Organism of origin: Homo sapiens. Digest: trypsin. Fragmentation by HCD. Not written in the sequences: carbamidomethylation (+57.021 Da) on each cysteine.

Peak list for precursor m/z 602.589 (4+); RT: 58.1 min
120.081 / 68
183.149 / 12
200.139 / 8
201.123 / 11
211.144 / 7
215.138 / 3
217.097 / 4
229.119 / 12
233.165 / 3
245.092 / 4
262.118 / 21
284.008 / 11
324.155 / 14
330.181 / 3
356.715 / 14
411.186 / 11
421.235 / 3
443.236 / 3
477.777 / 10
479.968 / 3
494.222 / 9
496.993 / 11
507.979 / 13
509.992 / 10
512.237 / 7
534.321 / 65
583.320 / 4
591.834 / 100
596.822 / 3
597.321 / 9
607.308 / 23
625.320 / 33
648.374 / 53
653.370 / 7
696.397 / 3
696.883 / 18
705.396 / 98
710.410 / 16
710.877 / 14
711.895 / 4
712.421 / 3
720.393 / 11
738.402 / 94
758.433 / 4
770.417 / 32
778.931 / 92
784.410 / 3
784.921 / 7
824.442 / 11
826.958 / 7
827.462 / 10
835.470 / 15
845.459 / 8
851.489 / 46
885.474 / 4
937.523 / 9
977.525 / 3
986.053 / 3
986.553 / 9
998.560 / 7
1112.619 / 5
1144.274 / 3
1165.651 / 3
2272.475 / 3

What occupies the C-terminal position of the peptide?
R, that is, arginine.

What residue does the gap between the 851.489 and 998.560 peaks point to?
Gap 147.071: phenylalanine (F), residue mass 147.068.

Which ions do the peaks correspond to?
443.236 = y4, 712.421 = y6, 356.715 = y6++, 421.235 = y7++, 477.777 = y8++, 534.321 = y9++, 591.834 = y10++, 648.374 = y11++, 705.396 = y12++, 778.931 = y13++, 835.470 = y14++, 986.053 = y17++, 211.144 = b2, 625.320 = b6, 738.402 = b7, 851.489 = b8, 998.560 = b9, 824.442 = y7-NH3, 937.523 = y8-NH3, 583.320 = y10-NH3++, 696.397 = y12-H2O++, 696.883 = y12-NH3++, 770.417 = y13-NH3++, 826.958 = y14-NH3++, 607.308 = b6-H2O, 720.393 = b7-H2O, 183.149 = a2, 597.321 = a6, 710.410 = a7, 201.123 = int ID-CO, 215.138 = int TL, 229.119 = int ID, 262.118 = int FN, 324.155 = int PPE, 411.186 = int PPES, 512.237 = int PPEST, 120.081 = immonium F, 827.462 = y14-NH3++ isotope

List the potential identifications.
IPPESTLIFNIDLLEIRNGPR, confident

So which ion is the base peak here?
The ion y10++ gives the peak at m/z 591.834; it corresponds to the last 10 residues (DLLEIRNGPR), charge 2+.

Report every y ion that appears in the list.
y4, y6, y7, y8, y9, y10, y11, y12, y13, y14 and y17.